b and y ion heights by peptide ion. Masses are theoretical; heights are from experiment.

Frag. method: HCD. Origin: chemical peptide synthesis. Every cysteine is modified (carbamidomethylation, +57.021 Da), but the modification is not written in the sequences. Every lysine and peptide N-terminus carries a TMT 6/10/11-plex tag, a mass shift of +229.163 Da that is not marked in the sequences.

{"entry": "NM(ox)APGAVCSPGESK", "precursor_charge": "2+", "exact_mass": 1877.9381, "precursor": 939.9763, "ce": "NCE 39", "mass_to_charge": [344.213, 376.276, 463.308, 491.249, 562.286, 592.350, 649.372, 659.338, 694.856, 716.360, 746.425, 787.397, 833.457, 886.465, 993.487, 1046.496, 1092.556, 1163.593, 1220.614, 1317.667, 1388.704], "intensity": [0.60, 0.30, 0.54, 0.39, 0.29, 0.08, 0.07, 0.09, 0.02, 0.02, 1.00, 0.09, 0.36, 0.04, 0.31, 0.04, 0.12, 0.05, 0.06, 0.34, 0.06], "ann": ["b1", "y1", "y2", "b2", "b3", "y3", "y4", "b4", "y12^2", "b5", "y5", "b6", "y6", "b7", "y7", "b8", "y8", "y9", "y10", "y11", "y12"]}

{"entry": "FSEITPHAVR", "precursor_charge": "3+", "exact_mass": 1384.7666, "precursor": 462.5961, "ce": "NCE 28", "mass_to_charge": [175.119, 241.645, 274.187, 290.172, 340.696, 345.224, 377.239, 397.238, 464.271, 482.283, 521.282, 556.801, 579.336, 593.313, 680.384, 706.397, 793.468, 807.445], "intensity": [0.06, 0.24, 0.03, 0.83, 0.09, 0.23, 0.04, 0.02, 0.06, 0.26, 0.04, 0.01, 1.00, 0.77, 0.13, 0.48, 0.01, 0.24], "ann": ["y1", "y4^2", "y2", "y5^2", "y6^2", "y3", "b1", "y7^2", "b2", "y4", "b7^2", "b8^2", "y5", "b3", "y6", "b4", "y7", "b5"]}

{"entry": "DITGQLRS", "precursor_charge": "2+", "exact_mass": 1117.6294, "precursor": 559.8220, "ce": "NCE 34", "mass_to_charge": [345.197, 458.281, 507.301, 559.329, 560.315, 616.350, 661.363, 744.409, 774.447, 857.493], "intensity": [0.06, 0.02, 0.08, 0.11, 1.00, 0.02, 0.02, 0.05, 0.04, 0.01], "ann": ["b1", "b2", "b7^2", "b3", "y5", "b4", "y6", "b5", "y7", "b6"]}